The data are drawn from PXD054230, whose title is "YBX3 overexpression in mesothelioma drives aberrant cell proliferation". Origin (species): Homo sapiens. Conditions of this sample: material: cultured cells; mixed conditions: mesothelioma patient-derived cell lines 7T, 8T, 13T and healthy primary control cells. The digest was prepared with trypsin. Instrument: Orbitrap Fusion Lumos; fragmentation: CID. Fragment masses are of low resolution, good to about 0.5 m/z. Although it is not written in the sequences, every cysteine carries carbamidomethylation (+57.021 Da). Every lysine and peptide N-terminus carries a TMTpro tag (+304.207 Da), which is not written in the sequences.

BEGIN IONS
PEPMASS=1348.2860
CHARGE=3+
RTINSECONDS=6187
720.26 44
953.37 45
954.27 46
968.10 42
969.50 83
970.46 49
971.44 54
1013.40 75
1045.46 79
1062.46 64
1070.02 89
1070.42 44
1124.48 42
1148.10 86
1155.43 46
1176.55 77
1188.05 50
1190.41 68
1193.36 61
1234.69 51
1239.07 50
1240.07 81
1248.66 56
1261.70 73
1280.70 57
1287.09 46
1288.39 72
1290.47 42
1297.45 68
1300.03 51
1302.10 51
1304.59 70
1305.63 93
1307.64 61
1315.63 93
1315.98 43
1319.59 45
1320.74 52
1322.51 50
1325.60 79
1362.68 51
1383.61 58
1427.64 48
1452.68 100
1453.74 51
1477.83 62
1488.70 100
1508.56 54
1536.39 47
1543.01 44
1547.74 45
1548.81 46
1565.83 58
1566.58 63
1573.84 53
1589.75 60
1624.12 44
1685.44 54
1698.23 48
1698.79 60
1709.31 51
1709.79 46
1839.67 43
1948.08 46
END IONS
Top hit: LDQEGDDVQTAAEEVLADGDTLDFEDDTVQSSGPR with an M+1 precursor
Probability correct: 55%
Could also be: something unlisted [45%]
Measured neutral mass: 4041.836 Da (M+1 peak)
Fragment assignments: 1013.40 = y19++, 1045.46 = b17++, 1176.55 = b8, 1190.41 = y11, 1239.07 = b21++, 1304.59 = b9, 1452.68 = y13, 1453.74 = y13 M+1, 1547.74 = b12, 1565.83 = y14